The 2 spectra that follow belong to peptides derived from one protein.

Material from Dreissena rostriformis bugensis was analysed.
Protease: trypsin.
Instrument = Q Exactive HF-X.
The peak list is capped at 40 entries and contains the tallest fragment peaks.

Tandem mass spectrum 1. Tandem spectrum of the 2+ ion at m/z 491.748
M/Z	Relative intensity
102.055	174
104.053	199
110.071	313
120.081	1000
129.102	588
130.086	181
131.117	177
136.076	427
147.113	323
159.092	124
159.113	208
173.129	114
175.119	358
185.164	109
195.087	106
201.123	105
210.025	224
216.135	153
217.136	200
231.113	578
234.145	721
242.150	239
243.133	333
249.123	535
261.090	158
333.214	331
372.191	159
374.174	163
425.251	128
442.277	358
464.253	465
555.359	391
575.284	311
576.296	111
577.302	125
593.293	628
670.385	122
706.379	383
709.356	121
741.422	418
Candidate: EFIEMVSK [confident, 99%]
Fragment matches: 102.055 = a1, 104.053 = immonium M, 120.081 = immonium F, 129.102 = y1-H2O, 130.086 = y1-NH3, 147.113 = y1, 216.135 = y2-H2O, 234.145 = y2, 243.133 = internal-IE, 249.123 = a2, 261.090 = internal-EM, 333.214 = y3, 372.191 = b3-H2O, 374.174 = internal-IEM, 464.253 = y4, 575.284 = y5-H2O, 593.293 = y5, 706.379 = y6

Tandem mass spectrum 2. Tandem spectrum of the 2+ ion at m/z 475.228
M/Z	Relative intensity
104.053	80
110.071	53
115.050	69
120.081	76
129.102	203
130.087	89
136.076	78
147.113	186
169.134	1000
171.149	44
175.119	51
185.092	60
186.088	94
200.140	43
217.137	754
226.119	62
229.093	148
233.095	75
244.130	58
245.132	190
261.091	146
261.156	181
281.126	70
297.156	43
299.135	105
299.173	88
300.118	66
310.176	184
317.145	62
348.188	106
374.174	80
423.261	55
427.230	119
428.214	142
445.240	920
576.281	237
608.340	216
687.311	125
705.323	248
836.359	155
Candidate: LMEMPSNK [confident, 99%]
Fragment matches: 104.053 = immonium M, 129.102 = y1-H2O, 130.087 = y1-NH3, 147.113 = y1, 185.092 = internal-PS, 217.137 = a2, 233.095 = internal-ME-CO, 244.130 = y2-NH3, 245.132 = b2, 261.091 = internal-ME, 261.156 = y2, 281.126 = internal-PSN-H2O, 299.135 = internal-PSN, 348.188 = y3, 374.174 = b3, 427.230 = y4-H2O, 428.214 = y4-NH3, 445.240 = y4, 576.281 = y5, 687.311 = y6-H2O, 705.323 = y6, 836.359 = y7

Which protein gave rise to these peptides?
Cytosol aminopeptidase (DPMN_167154, A0A9D4IYI9, Dreissena polymorpha).

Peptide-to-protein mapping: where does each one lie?
LMEMPSNK (186-193), EFIEMVSK (493-500).

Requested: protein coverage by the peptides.
Coverage by residue: 16 of 505 (3%).